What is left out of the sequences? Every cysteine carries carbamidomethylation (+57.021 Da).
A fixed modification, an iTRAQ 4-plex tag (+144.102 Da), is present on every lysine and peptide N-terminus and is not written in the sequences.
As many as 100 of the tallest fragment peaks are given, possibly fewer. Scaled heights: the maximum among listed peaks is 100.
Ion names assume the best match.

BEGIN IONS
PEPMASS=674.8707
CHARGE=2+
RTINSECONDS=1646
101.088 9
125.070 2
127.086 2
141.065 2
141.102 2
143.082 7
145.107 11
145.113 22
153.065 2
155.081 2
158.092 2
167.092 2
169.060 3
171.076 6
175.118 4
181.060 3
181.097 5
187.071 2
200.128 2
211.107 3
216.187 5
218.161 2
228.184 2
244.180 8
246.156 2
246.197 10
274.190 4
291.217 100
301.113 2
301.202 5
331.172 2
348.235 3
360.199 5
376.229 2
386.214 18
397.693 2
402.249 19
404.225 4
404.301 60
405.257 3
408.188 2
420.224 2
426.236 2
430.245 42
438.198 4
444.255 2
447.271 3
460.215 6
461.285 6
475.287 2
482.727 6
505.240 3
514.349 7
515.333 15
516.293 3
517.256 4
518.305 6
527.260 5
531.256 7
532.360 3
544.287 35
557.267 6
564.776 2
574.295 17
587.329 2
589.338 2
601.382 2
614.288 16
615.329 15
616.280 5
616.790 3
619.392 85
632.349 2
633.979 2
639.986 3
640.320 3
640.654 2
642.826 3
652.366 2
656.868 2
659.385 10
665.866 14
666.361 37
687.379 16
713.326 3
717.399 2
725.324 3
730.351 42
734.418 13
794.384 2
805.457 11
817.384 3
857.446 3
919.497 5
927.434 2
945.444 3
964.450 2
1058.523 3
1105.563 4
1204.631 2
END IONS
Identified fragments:
int(GE-H2O)	169.060
int(GE)	187.071
a1	216.187
b1	244.180
y1-NH3	274.190
y1	291.217
int(GEN)	301.113
b2	301.202
a3	402.249
y2	404.301
b3	430.245
y3-H2O	514.349
y3-NH3	515.333
a4	516.293
b4-NH3	527.260
y3	532.360
b4	544.287
a5	587.329
y4-H2O	601.382
b5	615.329
y4	619.392
prec-H2O^2	665.866
prec-NH3^2	666.361
b6-NH3	713.326
y5-NH3	717.399
b6	730.351
y5	734.418
y6	805.457
b7	817.384
y7	919.497
b8-H2O	927.434
b8	945.444
b9	1058.523
y9	1105.563
Possible identities:
1) VGENADSQIK (very strong, 99%)
Elemental formula: C51[13C]6H97N15[15N]2O20
Protein: Histone H1.0 (H1-0, P07305)
Residues: 60-69
Species: Homo sapiens
Residues whose order the peaks leave open: none

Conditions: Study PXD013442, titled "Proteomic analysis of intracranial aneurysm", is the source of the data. Sample species: Homo sapiens. Recorded for this sample: material: brain vessel tissue; groups in itraq mix: control and three intracranial aneurysm subgroups (pooled). Proteolysis: trypsin. Which instrument and fragmentation? LTQ Orbitrap and HCD.